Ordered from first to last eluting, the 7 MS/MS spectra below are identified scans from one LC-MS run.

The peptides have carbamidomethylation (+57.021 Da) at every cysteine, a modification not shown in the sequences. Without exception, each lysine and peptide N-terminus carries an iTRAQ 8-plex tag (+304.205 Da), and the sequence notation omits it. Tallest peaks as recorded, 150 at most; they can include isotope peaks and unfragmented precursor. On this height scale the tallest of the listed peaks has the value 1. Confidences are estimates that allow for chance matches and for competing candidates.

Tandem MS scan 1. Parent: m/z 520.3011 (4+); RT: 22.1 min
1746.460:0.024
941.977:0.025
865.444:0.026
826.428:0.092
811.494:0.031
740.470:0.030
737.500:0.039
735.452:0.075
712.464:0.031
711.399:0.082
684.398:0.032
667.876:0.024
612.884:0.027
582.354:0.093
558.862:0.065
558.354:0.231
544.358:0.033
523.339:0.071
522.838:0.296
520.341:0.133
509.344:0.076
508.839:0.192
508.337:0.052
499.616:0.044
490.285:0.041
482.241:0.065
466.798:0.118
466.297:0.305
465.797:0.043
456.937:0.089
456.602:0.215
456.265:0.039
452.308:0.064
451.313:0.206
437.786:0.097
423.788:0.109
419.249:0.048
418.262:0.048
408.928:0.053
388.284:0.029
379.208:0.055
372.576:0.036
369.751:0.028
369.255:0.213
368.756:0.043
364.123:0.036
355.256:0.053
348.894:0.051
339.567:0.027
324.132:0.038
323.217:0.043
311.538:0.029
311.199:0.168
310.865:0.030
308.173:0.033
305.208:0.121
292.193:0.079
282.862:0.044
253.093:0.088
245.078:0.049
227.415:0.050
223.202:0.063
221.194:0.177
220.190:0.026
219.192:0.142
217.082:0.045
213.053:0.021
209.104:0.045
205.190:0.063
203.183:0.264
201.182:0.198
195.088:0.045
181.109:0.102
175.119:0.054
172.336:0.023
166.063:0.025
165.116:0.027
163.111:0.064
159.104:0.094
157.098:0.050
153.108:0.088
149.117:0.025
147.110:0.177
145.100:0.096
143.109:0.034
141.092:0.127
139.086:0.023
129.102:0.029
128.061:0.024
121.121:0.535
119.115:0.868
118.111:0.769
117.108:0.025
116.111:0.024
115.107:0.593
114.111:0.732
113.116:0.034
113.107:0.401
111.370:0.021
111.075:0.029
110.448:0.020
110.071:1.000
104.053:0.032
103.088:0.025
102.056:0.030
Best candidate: KHGLAHDEMK
Reliability: 99%
Mods: only the fixed ones; Share of listed intensity explained: 66%
Matched peaks:
102.056 → Imm-E
104.053 → Imm-M
110.071 → Imm-H
111.075 → Imm-H iso1
113.107 → tag reporter
113.116 → tag reporter
114.111 → tag reporter
115.107 → tag reporter
116.111 → tag reporter
117.108 → tag reporter
118.111 → tag reporter
119.115 → tag reporter
121.121 → tag reporter
195.088 → internal HG
292.193 → b2+++
305.208 → cleaved tag
311.199 → b3+++
348.894 → b4+++
369.255 → b1++
372.576 → b5+++
379.208 → internal HGLA
418.262 → b6+++
437.786 → b2++
451.313 → y1
456.602 → b7+++
456.937 → b7+++ iso1
466.297 → b3++
466.798 → b3++ iso1
482.241 → y5++
499.616 → b8+++
522.838 → b4++
523.339 → b4++ iso1
558.354 → b5++
582.354 → y2
684.398 → b7++
711.399 → y3
737.500 → b1
826.428 → y4

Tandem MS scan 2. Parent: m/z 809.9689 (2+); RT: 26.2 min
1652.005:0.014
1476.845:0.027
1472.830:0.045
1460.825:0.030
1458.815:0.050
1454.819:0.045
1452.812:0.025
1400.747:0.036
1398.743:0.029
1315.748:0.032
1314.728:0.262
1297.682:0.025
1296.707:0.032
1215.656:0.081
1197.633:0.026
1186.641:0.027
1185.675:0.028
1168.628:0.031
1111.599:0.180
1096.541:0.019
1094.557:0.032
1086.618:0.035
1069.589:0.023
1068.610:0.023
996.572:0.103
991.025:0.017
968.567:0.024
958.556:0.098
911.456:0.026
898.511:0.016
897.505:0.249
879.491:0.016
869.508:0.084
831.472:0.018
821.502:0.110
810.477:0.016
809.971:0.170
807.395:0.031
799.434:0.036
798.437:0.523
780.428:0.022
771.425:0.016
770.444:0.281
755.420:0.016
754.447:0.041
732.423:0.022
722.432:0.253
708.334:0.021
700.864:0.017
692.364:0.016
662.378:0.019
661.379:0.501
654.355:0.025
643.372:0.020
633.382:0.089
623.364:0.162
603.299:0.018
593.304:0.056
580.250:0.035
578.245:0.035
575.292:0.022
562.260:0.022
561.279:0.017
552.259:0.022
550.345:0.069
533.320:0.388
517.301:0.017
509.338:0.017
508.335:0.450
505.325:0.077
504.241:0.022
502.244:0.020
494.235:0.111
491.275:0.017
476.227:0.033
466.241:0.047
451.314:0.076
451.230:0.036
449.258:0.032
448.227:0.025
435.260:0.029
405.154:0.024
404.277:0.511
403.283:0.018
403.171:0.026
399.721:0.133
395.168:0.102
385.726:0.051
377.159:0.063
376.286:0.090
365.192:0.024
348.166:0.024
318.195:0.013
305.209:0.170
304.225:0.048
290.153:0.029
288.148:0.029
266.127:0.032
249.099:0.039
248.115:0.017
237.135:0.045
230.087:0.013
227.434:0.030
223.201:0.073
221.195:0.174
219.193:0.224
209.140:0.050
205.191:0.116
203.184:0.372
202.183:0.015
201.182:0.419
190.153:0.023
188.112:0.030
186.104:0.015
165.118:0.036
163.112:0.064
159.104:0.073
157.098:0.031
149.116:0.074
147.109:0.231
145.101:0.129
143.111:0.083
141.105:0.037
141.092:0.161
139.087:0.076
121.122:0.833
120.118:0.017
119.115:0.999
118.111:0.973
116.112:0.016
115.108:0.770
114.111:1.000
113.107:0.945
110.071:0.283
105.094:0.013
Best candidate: VEQHVVDGK
Reliability: 99%
Mods: only the fixed ones; Share of listed intensity explained: 72%; From protein: RNA-splicing ligase RtcB homolog (RTCB, A0A452GA81)
Matched peaks:
110.071 → Imm-H
113.107 → tag reporter
114.111 → tag reporter
115.108 → tag reporter
116.112 → tag reporter
118.111 → tag reporter
119.115 → tag reporter
120.118 → tag reporter
121.122 → tag reporter
209.140 → internal HV-CO
237.135 → internal HV
305.209 → cleaved tag
365.192 → internal QHV
376.286 → a1
395.168 → internal EQH
399.721 → b4++
404.277 → b1
449.258 → b5++
451.230 → internal HVVD
451.314 → y1
494.235 → internal EQHV
505.325 → a2
508.335 → y2
509.338 → y2 iso1
533.320 → b2
623.364 → y3
633.382 → a3
643.372 → b3-H2O
661.379 → b3
662.378 → b3 iso1
722.432 → y4
770.444 → a4
780.428 → b4-H2O
798.437 → b4
799.434 → b4 iso1
809.971 → precursor++
810.477 → precursor++ iso1
821.502 → y5
869.508 → a5
879.491 → b5-H2O
897.505 → b5
898.511 → b5 iso1
958.556 → y6
996.572 → b6
1068.610 → y7-H2O
1069.589 → y7-NH3
1086.618 → y7
1111.599 → b7
1168.628 → b8
1197.633 → y8-H2O
1215.656 → y8

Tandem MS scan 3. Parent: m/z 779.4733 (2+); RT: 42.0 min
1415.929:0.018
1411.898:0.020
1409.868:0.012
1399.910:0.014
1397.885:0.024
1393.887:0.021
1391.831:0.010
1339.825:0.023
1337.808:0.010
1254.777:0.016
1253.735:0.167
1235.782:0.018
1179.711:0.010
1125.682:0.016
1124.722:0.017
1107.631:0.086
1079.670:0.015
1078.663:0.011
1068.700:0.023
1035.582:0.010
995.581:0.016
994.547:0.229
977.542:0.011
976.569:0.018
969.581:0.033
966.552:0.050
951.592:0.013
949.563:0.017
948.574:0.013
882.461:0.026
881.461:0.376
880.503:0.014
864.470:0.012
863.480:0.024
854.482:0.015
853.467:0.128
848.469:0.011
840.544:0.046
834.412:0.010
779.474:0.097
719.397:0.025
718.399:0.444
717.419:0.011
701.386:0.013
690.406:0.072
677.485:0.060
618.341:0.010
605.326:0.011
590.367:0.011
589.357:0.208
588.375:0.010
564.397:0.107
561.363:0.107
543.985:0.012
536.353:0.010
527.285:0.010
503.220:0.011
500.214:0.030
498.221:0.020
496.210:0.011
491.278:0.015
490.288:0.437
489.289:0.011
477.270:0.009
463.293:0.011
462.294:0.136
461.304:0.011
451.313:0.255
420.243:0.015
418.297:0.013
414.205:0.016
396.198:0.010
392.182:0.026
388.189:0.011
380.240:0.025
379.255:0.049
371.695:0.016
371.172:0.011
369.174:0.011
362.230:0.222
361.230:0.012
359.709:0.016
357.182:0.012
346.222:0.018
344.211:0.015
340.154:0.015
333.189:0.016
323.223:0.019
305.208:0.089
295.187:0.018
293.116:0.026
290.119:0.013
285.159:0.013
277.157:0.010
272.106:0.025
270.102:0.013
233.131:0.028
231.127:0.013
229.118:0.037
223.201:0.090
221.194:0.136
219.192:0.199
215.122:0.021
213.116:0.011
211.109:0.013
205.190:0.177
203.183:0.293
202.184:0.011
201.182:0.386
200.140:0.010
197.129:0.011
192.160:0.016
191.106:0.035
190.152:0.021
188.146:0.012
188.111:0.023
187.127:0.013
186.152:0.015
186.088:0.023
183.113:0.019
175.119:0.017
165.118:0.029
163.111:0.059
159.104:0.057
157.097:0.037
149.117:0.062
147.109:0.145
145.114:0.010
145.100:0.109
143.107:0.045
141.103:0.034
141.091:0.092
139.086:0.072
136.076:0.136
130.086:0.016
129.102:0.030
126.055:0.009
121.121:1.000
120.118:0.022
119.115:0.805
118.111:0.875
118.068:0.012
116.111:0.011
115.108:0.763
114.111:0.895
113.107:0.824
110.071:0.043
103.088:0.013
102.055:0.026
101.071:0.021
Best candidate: GQVEYLLK
Reliability: 99%
Mods: only the fixed ones; Share of listed intensity explained: 70%; From protein: Chromobox 5 (CBX5, A0A452G643)
Matched peaks:
101.071 → Imm-Q
102.055 → Imm-E
113.107 → tag reporter
114.111 → tag reporter
115.108 → tag reporter
116.111 → tag reporter
118.111 → tag reporter
119.115 → tag reporter
120.118 → tag reporter
121.121 → tag reporter
136.076 → Imm-Y
229.118 → internal VE
305.208 → cleaved tag
362.230 → b1
392.182 → internal VEY
451.313 → y1
462.294 → a2
463.293 → a2 iso1
490.288 → b2
561.363 → a3
564.397 → y2
589.357 → b3
677.485 → y3
690.406 → a4
718.399 → b4
719.397 → b4 iso1
779.474 → precursor++
840.544 → y4
853.467 → a5
881.461 → b5
882.461 → b5 iso1
966.552 → a6
969.581 → y5
994.547 → b6
1107.631 → b7

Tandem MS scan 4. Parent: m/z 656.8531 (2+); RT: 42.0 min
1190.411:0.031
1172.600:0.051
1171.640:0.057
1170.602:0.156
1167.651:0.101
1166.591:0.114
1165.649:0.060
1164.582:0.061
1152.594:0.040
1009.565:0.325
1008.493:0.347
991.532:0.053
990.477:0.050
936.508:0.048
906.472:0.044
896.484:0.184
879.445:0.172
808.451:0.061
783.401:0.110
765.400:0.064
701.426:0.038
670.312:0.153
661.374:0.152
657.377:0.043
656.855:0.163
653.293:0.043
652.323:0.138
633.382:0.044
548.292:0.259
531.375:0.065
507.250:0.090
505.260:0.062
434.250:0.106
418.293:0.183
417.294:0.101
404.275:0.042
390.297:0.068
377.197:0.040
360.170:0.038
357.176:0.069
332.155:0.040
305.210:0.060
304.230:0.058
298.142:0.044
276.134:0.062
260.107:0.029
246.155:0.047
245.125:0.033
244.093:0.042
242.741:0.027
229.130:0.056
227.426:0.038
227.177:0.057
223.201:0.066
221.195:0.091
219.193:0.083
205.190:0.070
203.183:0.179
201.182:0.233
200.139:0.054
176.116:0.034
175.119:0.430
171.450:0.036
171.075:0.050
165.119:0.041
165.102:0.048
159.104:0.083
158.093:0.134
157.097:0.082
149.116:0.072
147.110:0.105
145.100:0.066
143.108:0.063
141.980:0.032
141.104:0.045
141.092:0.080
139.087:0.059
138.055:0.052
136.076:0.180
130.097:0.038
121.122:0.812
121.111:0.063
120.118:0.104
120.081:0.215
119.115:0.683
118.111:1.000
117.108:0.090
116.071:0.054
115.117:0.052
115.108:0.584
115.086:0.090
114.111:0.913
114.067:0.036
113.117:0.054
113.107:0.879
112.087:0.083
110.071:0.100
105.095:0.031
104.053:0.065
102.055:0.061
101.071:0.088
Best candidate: ENIFQMAR
Reliability: 99%
Mods: only the fixed ones; Share of listed intensity explained: 58%
Matched peaks:
101.071 → Imm-Q
102.055 → Imm-E
104.053 → Imm-M
112.087 → Imm-R-NH3
113.107 → tag reporter
113.117 → tag reporter
114.111 → tag reporter
115.108 → tag reporter
115.117 → tag reporter
117.108 → tag reporter
118.111 → tag reporter
119.115 → tag reporter
120.118 → tag reporter
121.111 → tag reporter
121.122 → tag reporter
158.093 → y1-NH3
175.119 → y1
229.130 → y2-NH3
246.155 → y2
305.210 → cleaved tag
360.170 → y3-NH3
377.197 → y3
434.250 → b1
505.260 → y4
548.292 → b2
633.382 → a3
652.323 → y5
656.855 → precursor++
661.374 → b3
765.400 → y6
808.451 → b4
879.445 → y7
936.508 → b5

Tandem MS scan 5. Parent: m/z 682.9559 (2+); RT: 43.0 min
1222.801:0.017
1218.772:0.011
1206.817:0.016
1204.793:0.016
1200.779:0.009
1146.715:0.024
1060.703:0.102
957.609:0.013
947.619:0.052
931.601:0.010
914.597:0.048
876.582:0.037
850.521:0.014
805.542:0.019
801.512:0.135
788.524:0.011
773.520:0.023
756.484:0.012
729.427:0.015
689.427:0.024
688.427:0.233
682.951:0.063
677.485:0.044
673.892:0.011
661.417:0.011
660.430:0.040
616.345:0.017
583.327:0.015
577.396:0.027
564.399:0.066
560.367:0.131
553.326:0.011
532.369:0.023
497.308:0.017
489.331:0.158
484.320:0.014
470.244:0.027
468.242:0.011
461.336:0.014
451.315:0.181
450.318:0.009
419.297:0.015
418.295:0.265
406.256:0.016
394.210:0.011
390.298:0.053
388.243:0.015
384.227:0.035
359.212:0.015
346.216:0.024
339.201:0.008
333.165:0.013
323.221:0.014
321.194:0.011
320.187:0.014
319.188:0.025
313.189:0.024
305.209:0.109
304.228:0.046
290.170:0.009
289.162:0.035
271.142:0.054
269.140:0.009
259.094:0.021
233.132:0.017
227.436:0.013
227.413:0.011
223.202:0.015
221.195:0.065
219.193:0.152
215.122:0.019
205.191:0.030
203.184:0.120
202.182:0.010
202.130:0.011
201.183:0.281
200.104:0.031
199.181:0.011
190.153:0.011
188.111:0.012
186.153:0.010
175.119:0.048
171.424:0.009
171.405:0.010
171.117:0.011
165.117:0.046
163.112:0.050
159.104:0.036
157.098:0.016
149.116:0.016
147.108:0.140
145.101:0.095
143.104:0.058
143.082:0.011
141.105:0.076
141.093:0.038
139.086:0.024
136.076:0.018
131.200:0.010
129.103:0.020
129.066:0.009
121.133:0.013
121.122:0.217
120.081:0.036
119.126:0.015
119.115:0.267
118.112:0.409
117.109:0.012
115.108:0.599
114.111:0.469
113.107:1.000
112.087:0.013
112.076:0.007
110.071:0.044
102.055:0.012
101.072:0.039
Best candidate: LAAQLIK
Reliability: 98%
Mods: only the fixed ones; Share of listed intensity explained: 66%
Matched peaks:
101.072 → Imm-Q
113.107 → tag reporter
114.111 → tag reporter
115.108 → tag reporter
117.109 → tag reporter
118.112 → tag reporter
119.115 → tag reporter
121.122 → tag reporter
271.142 → internal AAQ
305.209 → cleaved tag
390.298 → a1
418.295 → b1
419.297 → b1 iso1
451.315 → y1
461.336 → a2
489.331 → b2
532.369 → a3
560.367 → b3
564.399 → y2
660.430 → a4
677.485 → y3
682.951 → precursor++
688.427 → b4
689.427 → b4 iso1
773.520 → a5
788.524 → y4-NH3
801.512 → b5
805.542 → y4
876.582 → y5
914.597 → b6
947.619 → y6

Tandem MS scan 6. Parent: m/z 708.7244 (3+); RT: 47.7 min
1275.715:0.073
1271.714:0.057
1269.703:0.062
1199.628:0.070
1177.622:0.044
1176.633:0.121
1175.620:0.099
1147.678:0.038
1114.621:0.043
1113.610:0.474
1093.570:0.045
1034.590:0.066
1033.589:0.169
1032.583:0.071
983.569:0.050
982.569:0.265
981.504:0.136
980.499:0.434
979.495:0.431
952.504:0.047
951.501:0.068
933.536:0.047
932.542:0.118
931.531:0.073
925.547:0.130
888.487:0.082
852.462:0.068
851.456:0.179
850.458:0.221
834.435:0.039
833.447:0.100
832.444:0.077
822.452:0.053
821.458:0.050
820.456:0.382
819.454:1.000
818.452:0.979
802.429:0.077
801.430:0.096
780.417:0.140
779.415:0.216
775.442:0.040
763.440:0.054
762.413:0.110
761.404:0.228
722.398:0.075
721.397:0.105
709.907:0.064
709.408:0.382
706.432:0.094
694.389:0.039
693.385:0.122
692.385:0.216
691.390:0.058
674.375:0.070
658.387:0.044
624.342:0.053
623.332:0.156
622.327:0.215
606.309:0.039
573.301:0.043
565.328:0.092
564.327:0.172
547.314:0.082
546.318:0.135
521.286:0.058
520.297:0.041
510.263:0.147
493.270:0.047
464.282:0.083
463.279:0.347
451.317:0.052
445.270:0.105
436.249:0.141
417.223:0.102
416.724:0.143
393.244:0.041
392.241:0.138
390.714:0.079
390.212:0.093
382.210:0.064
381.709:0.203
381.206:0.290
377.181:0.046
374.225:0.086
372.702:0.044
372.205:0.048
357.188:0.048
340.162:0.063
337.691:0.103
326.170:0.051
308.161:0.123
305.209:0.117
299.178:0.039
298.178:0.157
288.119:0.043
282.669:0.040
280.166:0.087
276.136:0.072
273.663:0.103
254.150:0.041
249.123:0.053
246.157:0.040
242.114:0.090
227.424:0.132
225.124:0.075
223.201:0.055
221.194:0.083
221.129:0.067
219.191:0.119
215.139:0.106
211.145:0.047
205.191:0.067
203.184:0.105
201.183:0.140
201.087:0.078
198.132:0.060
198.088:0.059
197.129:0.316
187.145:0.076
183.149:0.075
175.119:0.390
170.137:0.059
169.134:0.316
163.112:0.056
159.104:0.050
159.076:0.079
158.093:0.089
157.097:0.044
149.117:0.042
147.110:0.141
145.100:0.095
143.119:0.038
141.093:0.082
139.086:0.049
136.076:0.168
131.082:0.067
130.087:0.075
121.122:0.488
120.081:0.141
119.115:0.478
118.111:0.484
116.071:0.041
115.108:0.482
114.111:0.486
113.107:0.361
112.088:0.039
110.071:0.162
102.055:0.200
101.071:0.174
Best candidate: SATQSAEITIPVTFQAR
Reliability: 99%
Mods: only the fixed ones; Share of listed intensity explained: 56%
Matched peaks:
101.071 → Imm-Q
102.055 → Imm-E
112.088 → Imm-R-NH3
113.107 → tag reporter
114.111 → tag reporter
115.108 → tag reporter
118.111 → tag reporter
119.115 → tag reporter
121.122 → tag reporter
158.093 → y1-NH3
175.119 → y1
246.157 → y2
288.119 → internal SAE
305.209 → cleaved tag
357.188 → y3-NH3
377.181 → internal TFQ
392.241 → b1
393.244 → b1 iso1
445.270 → b2-H2O
463.279 → b2
464.282 → b2 iso1
521.286 → y4
546.318 → b3-H2O
564.327 → b3
565.328 → b3 iso1
573.301 → internal PVTFQ
622.327 → y5
623.332 → y5 iso1
674.375 → b4-H2O
692.385 → b4
693.385 → b4 iso1
694.389 → b4 iso2
721.397 → y6
722.398 → y6 iso1
761.404 → b5-H2O
762.413 → b5-H2O iso1
779.415 → b5
780.417 → b5 iso1
801.430 → y7-NH3
802.429 → y7-NH3 iso1
818.452 → y7
819.454 → y7 iso1
820.456 → y7 iso2
821.458 → y7 iso3
822.452 → y15-H2O++
832.444 → b6-H2O
850.458 → b6
851.456 → b6 iso1
852.462 → b6 iso2
931.531 → y8
951.501 → a7
952.504 → a7 iso1
979.495 → b7
980.499 → b7 iso1
981.504 → b7 iso2
1032.583 → y9
1175.620 → b9-H2O

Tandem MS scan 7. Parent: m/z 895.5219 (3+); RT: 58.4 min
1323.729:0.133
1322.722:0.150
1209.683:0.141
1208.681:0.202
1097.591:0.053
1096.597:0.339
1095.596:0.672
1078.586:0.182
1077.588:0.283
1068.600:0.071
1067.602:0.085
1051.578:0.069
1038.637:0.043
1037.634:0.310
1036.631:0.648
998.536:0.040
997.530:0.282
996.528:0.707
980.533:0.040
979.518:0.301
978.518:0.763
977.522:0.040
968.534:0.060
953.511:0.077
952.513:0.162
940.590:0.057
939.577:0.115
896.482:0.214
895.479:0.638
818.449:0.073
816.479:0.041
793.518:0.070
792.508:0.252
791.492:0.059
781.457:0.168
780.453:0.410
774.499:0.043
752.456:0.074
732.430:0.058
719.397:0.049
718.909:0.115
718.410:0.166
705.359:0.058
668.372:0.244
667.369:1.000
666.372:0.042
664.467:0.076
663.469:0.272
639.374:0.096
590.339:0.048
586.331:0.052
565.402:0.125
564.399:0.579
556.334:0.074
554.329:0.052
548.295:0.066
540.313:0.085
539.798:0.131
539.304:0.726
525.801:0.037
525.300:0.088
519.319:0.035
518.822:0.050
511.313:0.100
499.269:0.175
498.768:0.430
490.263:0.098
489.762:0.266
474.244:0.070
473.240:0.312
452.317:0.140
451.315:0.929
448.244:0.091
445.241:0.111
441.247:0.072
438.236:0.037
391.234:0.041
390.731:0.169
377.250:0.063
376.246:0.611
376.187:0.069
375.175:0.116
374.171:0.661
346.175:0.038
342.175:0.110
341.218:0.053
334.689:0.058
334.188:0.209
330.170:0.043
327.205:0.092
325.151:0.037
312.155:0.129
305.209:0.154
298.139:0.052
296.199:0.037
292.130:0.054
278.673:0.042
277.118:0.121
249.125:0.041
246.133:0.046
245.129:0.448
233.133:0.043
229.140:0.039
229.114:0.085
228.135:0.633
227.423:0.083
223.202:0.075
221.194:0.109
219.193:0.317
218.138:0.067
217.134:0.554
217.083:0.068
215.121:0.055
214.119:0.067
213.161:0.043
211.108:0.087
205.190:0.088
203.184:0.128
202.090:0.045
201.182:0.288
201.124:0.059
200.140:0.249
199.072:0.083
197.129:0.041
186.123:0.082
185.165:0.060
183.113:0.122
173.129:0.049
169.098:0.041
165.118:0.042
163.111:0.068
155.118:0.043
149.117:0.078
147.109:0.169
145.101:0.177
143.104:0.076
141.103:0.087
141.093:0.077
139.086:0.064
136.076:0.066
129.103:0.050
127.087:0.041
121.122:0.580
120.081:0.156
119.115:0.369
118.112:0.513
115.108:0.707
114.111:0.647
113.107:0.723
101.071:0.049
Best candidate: AYQIDTVINLNVPFEVIK
Reliability: 99%
Mods: only the fixed ones; Share of listed intensity explained: 73%; From protein: GTP:AMP phosphotransferase AK3, mitochondrial (AK3, A0A452FYF6)
Matched peaks:
101.071 → Imm-Q
113.107 → tag reporter
114.111 → tag reporter
115.108 → tag reporter
118.112 → tag reporter
119.115 → tag reporter
121.122 → tag reporter
136.076 → Imm-Y
173.129 → internal TV-CO
183.113 → internal TV-H2O
185.165 → internal VI-CO
186.123 → internal NV-CO
197.129 → internal VP
199.072 → internal DT-H2O
200.140 → internal IN-CO
201.124 → internal TV
213.161 → internal VI
214.119 → internal NV
217.083 → internal DT
217.134 → internal PF-CO
218.138 → internal PF-CO iso1
228.135 → internal IN
229.140 → internal IN iso1
245.129 → internal PF
246.133 → internal PF iso1
249.125 → internal FE-CO
277.118 → internal FE
292.130 → internal YQ
305.209 → cleaved tag
341.218 → internal INL
342.175 → internal NLN
374.171 → internal PFE
375.175 → internal PFE iso1
376.187 → internal FEV
376.246 → b1
377.250 → b1 iso1
441.247 → internal NLNV
451.315 → y1
452.317 → y1 iso1
473.240 → internal VPFE
474.244 → internal VPFE iso1
511.313 → a2
518.822 → y6++
519.319 → y6++ iso1
539.304 → b2
564.399 → y2
565.402 → y2 iso1
639.374 → a3
663.469 → y3
664.467 → y3 iso1
667.369 → b3
668.372 → b3 iso1
752.456 → a4
774.499 → y4-H2O
780.453 → b4
781.457 → b4 iso1
792.508 → y4
793.518 → y4 iso1
939.577 → y5
968.534 → a6
978.518 → b6-H2O
979.518 → b6-H2O iso1
996.528 → b6
997.530 → b6 iso1
998.536 → b6 iso2
1036.631 → y6
1037.634 → y6 iso1
1038.637 → y6 iso2
1067.602 → a7
1068.600 → a7 iso1
1077.588 → b7-H2O
1078.586 → b7-H2O iso1
1095.596 → b7
1096.597 → b7 iso1
1097.591 → b7 iso2
1208.681 → b8
1209.683 → b8 iso1
1322.722 → b9
1323.729 → b9 iso1

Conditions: Sampled organism(s): Capra hircus. Proteins were digested with trypsin. The instrument in this experiment was Q Exactive HF.